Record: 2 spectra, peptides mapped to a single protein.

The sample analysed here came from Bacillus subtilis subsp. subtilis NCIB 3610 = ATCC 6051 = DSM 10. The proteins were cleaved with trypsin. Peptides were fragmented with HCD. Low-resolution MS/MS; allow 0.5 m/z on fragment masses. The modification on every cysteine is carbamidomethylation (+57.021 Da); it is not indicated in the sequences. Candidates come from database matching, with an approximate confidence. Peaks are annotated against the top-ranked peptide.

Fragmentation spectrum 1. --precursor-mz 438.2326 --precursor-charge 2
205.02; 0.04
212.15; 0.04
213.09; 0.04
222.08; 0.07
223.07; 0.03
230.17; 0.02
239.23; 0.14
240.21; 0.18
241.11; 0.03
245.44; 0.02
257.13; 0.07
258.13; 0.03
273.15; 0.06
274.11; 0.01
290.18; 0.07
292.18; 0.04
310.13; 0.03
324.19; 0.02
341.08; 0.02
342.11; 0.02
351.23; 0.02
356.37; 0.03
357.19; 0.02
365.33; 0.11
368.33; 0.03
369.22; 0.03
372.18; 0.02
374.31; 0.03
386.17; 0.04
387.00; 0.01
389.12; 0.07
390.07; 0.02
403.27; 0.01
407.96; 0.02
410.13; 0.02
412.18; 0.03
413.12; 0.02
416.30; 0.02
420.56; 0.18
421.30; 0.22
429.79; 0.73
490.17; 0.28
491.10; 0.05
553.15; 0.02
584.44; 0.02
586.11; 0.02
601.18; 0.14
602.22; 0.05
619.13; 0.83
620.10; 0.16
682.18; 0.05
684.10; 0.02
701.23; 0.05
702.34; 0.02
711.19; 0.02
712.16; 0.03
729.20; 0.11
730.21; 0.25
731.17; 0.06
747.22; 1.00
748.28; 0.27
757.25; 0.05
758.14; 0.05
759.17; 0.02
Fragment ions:
y2: 290.18
y3: 389.12
y4: 490.17
y5: 619.13
y6: 747.22
b2: 257.13
b3: 386.17
b6: 701.23
y3-NH3: 372.18
y5-H2O: 601.18
y6-H2O: 729.20
y6-NH3: 730.21
y6-H2O++: 365.33
b2-H2O: 239.23
b2-NH3: 240.21
b3-NH3: 369.22
y3 M+1: 390.07
y4 M+1: 491.10
y5 M+1: 620.10
b6 M+1: 702.34
y6-NH3 M+1: 731.17
y6 M+1: 748.28
Likeliest peptide: KQETVDR - 0.99

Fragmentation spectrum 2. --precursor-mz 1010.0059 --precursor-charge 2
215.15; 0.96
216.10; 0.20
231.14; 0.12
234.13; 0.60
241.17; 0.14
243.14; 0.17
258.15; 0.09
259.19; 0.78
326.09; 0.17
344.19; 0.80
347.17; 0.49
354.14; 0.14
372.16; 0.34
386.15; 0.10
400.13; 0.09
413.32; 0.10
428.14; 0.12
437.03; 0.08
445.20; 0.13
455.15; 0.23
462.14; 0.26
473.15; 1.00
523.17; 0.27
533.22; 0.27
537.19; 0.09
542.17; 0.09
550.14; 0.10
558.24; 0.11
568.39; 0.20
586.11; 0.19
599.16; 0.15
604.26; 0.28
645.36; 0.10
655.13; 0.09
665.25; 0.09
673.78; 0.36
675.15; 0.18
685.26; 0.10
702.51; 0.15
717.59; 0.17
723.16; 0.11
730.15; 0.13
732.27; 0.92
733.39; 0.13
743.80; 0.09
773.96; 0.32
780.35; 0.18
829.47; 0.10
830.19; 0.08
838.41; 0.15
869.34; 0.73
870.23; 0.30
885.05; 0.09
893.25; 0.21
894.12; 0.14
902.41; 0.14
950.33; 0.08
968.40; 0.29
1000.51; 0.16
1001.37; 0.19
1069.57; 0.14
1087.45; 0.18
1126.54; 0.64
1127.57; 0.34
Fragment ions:
y2: 234.13
y3: 347.17
y4: 462.14
y5: 533.22
y6: 604.26
y7: 675.15
y8: 732.27
y9: 869.34
y10: 968.40
y11: 1069.57
y12: 1126.54
y14++: 673.78
y16++: 773.96
y17++: 838.41
b2: 215.15
b3: 344.19
b4: 473.15
b7: 730.15
b9: 950.33
b3-H2O: 326.09
b4-H2O: 455.15
a5: 558.24
a4 or y4-NH3: 445.20
y13++ or a6: 645.36
y8 M+1: 733.39
y9 M+1: 870.23
y12 M+1: 1127.57
Likeliest peptide: TIEELSGYGTVHGAAADLSK - 0.99

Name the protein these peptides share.
Uncharacterized oxidoreductase YvrD (yvrD, O34782).

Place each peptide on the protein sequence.
KQETVDR (40-46), TIEELSGYGTVHGAAADLSK (47-66).

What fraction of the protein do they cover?
10% of the protein: 27 of 263 residues.